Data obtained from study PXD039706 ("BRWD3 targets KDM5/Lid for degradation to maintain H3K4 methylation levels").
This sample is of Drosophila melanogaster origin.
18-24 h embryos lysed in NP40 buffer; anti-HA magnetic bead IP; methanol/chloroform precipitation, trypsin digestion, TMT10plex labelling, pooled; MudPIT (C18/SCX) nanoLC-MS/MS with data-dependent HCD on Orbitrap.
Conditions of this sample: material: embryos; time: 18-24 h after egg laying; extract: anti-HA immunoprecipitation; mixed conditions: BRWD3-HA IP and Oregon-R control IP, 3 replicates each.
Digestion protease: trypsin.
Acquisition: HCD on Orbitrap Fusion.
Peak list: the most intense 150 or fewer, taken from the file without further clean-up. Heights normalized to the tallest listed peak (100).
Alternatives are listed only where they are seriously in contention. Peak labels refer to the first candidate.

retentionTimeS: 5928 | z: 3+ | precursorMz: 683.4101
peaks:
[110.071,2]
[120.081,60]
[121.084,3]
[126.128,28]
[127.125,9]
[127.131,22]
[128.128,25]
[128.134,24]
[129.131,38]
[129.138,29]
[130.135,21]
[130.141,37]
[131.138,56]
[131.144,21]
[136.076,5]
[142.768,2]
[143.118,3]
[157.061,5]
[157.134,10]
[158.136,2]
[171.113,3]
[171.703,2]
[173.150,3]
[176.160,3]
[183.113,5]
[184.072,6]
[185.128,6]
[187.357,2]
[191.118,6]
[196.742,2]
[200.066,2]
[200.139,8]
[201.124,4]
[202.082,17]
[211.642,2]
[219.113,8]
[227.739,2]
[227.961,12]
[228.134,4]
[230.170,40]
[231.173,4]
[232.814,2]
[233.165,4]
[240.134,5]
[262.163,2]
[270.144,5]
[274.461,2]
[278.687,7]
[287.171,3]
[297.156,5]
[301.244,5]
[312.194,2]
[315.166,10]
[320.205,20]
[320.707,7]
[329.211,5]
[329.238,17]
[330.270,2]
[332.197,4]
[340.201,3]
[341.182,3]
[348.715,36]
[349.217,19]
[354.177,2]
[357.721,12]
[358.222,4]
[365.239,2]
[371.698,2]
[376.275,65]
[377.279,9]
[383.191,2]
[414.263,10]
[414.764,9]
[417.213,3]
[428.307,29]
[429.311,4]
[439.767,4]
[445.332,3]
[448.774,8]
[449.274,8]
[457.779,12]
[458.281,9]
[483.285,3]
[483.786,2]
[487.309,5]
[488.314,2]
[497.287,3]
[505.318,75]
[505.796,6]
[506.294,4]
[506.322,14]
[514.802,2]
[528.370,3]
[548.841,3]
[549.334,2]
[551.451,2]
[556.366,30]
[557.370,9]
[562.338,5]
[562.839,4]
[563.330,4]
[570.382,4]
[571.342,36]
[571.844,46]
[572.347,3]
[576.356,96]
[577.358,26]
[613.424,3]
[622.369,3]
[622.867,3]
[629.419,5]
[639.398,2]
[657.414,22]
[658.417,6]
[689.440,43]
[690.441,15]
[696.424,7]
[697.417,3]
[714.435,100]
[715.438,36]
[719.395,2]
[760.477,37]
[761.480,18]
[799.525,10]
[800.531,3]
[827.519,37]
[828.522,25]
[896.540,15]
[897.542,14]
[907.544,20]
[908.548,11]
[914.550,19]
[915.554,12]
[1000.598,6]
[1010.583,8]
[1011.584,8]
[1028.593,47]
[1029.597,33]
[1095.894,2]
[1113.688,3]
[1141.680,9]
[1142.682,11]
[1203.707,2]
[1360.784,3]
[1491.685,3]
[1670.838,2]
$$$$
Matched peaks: y(1) at 376.275, y(2) at 505.318, y(3) at 576.356, y(4) at 689.440, y(5) at 760.477, y(6) at 907.544, b(1) at 329.238, b(2) at 428.307, b(3) at 556.366, b(4) at 657.414, b(5) at 714.435, b(6) at 827.519, b(7) at 914.550, b(8) at 1028.593, b(9) at 1141.680, y(2)-H2O at 487.309, b(4)-H2O at 639.398, b(5)-H2O at 696.424, b(7)-H2O at 896.540, b(8)-H2O at 1010.583, a(1) at 301.244, a(3) at 528.370, a(4) at 629.419, a(6) at 799.525, a(8) at 1000.598, a(9) at 1113.688, int GL-CO at 143.118, int AL-CO at 157.134, int GL at 171.113, int LS-H2O at 183.113, int SN-H2O at 184.072, int AL at 185.128, int FA-CO at 191.118, int VQ-CO at 200.139, int LS at 201.124, int SN at 202.082, int FA at 219.113, int VQ at 228.134, int LSN-H2O at 297.156, int LSN at 315.166, int LFA at 332.197, F immonium at 120.081, tag ion at 230.170, reporter ion at 126.128, reporter ion at 127.125, reporter ion at 127.131, reporter ion at 128.128, reporter ion at 128.134, reporter ion at 129.131, reporter ion at 129.138, reporter ion at 130.135, reporter ion at 130.141, reporter ion at 131.138, reporter ion at 131.144, F immonium iso1 at 121.084, int AL-CO iso1 at 158.136, tag ion iso1 at 231.173, y(1) iso1 at 377.279, b(2) iso1 at 429.311, y(2)-H2O iso1 at 488.314, y(2) iso1 at 506.322, b(3) iso1 at 557.370, y(3) iso1 at 577.358, b(4) iso1 at 658.417, y(4) iso1 at 690.441, b(5) iso1 at 715.438, y(5) iso1 at 761.480, a(6) iso1 at 800.531, b(6) iso1 at 828.522, b(7)-H2O iso1 at 897.542, y(6) iso1 at 908.548, b(7) iso1 at 915.554, b(8)-H2O iso1 at 1011.584, b(8) iso1 at 1029.597, b(9) iso1 at 1142.682
Call: (+229.16)-VVQTGLSNLFALAEK(+229.16) (confidence 0.99)
PTMs: a TMT 6/10/11-plex tag on the N-terminus and a TMT 6/10/11-plex tag on K15; Formula: C88[13C]8H160N20[15N]2O26; Theoretical neutral mass: 2047.2083 Da; Precursor mass error: +0.1 ppm; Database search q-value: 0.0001; Taxon: Drosophila melanogaster; Residues the ladder does not order: none